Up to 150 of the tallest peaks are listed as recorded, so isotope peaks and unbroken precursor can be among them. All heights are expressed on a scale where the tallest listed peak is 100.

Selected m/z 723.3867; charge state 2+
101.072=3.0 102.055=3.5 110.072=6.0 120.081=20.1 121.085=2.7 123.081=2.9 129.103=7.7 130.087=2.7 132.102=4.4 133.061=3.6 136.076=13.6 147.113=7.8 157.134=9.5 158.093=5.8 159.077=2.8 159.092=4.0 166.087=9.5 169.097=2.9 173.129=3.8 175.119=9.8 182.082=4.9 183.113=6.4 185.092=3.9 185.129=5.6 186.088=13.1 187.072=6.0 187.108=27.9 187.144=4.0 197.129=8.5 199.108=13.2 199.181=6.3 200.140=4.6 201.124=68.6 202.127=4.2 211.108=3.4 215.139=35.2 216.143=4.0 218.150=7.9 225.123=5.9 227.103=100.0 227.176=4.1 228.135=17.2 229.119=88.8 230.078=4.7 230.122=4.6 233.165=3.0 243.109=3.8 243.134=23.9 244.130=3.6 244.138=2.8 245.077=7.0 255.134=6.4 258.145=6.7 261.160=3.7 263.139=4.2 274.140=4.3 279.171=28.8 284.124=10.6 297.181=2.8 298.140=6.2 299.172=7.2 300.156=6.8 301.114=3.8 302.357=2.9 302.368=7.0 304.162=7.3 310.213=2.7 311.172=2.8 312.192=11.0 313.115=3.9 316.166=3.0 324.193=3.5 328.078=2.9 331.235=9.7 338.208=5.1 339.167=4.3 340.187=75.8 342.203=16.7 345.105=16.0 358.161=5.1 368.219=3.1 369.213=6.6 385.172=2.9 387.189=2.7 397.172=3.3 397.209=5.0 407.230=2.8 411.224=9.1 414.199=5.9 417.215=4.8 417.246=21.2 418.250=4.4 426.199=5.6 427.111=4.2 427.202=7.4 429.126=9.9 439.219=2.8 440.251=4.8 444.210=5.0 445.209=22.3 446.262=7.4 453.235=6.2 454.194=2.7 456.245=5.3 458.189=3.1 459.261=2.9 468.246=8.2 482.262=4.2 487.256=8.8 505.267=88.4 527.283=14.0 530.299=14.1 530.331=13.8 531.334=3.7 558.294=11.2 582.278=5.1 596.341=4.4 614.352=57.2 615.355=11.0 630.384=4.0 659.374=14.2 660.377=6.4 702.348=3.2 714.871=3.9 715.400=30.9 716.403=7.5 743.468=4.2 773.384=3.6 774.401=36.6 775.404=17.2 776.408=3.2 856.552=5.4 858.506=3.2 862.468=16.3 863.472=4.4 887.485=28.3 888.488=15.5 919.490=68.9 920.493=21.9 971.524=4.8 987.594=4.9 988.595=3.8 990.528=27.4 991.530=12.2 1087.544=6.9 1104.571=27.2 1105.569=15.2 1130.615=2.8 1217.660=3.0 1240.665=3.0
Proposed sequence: DLLNAGFTPADLAK
Confidence in the match: confident, 99%
Runners-up: none found
Modifications: none; Calculated monoisotopic mass: 1444.7562 Da; Precursor error: +1.8 ppm; Bonds covered: 11 of 13; Precursor neutral mass: 1444.759 Da; Residues whose order the peaks leave open: D1-L2, P9-A10
Peak annotations:
* 229.119 = b2
* 919.490 = y9
* 201.124 = a2
* 614.352 = y6
* 715.400 = y7
* 990.528 = y10
* 1104.571 = y11
* 920.493 = y9 isotope
* 120.081 = Imm-F
* 342.203 = b3
* 862.468 = y8
* 1105.569 = y11 isotope
* 527.283 = b5
* 991.530 = y10 isotope
* 615.355 = y6 isotope
* 284.124 = internal PAD
* 331.235 = y3
* 487.256 = y10-NH3++
* 468.246 = internal PADLA
* 218.150 = y2
* 147.113 = y1
* 129.103 = y1-H2O
* 716.403 = y7 isotope
* 446.262 = y4
* 299.172 = internal LNA
* 1087.544 = y11-NH3
* 300.156 = internal ADL
* 456.245 = b4
* 397.209 = internal PADL
* 417.215 = internal FTPA
* 230.122 = b2 isotope
* 200.140 = y2-H2O
* 863.472 = y8 isotope
* 596.341 = y6-H2O
* 202.127 = a2 isotope
* 714.871 = precursor-NH3++
* 243.109 = internal NAG
* 324.193 = b3-H2O
* 211.108 = b2-H2O
* 1217.660 = y12
* 385.172 = internal TPAD
* 439.219 = b4-NH3
* 121.085 = Imm-F isotope
* 130.087 = y1-NH3

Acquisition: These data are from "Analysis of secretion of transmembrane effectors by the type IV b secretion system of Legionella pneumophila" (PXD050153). The sample was prepared from Legionella pneumophila. Digest: trypsin. The mass spectrometer used was Q Exactive, with HCD as the fragmentation method.